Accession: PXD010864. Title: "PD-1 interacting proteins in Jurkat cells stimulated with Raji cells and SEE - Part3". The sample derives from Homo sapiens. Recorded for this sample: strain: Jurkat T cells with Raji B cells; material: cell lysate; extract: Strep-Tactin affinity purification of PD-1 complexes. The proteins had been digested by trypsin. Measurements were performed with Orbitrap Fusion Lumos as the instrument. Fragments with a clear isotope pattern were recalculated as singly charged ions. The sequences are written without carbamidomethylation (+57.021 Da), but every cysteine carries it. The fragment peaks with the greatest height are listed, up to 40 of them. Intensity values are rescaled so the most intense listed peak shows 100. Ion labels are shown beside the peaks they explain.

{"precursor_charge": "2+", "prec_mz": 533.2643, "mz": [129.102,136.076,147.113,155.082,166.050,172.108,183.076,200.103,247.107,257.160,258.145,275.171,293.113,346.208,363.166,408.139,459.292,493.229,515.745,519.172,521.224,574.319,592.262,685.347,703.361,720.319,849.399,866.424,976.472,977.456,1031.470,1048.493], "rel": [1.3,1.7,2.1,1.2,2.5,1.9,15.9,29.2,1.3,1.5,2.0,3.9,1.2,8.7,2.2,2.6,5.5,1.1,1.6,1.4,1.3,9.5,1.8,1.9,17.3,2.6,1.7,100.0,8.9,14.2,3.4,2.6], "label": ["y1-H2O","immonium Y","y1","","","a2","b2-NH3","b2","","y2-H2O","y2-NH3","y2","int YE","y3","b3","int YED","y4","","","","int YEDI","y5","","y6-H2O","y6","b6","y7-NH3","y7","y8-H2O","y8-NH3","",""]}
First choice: AQYEDIAQK
Certainty: confident
Could also be: none
Molecular formula: C46H72N12O17
Calculated monoisotopic mass: 1064.5138 Da
Error: +0.2 ppm
Backbone bonds with an ion: 7 of 8
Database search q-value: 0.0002
Organism: Homo sapiens
Observed mass: 1064.514 Da